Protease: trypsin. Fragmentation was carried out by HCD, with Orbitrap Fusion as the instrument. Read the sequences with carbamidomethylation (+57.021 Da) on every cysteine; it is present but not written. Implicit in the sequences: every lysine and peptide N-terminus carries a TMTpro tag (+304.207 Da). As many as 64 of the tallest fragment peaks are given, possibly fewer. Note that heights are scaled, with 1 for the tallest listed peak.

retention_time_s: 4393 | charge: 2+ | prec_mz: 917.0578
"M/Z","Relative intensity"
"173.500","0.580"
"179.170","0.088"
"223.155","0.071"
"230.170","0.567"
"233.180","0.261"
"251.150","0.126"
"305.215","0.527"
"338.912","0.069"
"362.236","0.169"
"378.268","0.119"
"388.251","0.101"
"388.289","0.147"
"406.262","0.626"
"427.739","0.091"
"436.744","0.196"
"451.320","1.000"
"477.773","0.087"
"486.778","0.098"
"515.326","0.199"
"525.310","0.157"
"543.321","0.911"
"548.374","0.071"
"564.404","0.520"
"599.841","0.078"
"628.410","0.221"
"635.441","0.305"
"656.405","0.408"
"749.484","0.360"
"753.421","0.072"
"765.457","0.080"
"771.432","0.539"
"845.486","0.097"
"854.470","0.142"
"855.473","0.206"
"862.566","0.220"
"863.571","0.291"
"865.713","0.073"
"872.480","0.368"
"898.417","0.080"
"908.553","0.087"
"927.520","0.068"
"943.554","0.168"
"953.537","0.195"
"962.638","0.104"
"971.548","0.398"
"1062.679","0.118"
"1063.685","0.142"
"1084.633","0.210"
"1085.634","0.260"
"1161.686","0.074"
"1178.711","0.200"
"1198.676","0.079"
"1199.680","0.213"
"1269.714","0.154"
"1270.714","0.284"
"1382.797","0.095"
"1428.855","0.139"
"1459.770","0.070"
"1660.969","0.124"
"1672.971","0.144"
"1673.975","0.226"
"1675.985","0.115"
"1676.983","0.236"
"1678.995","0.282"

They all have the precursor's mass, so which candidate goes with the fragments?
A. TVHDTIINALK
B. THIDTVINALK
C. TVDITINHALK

Candidate B.

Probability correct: 0.99
Identified fragments: 451.320 = y1, 564.404 = y2, 635.441 = y3, 749.484 = y4, 862.566 = y5, 1062.679 = y7, 406.262 = b1, 543.321 = b2, 656.405 = b3, 771.432 = b4, 872.480 = b5, 436.744 = b5^2+, 971.548 = b6, 1084.633 = b7, 1198.676 = b8, 599.841 = b8^2+, 1269.714 = b9, 1382.797 = b10, 525.310 = b2-H2O, 753.421 = b4-H2O, 854.470 = b5-H2O, 427.739 = b5-H2O^2+, 953.537 = b6-H2O, 378.268 = a1, 515.326 = a2, 628.410 = a3, 943.554 = a6, 908.553 = precursor-NH3^2+, 223.155 = internal-HI-CO, 251.150 = internal-HI, 305.215 = intact tag, 1063.685 = y7 iso1, 1085.634 = b7 iso1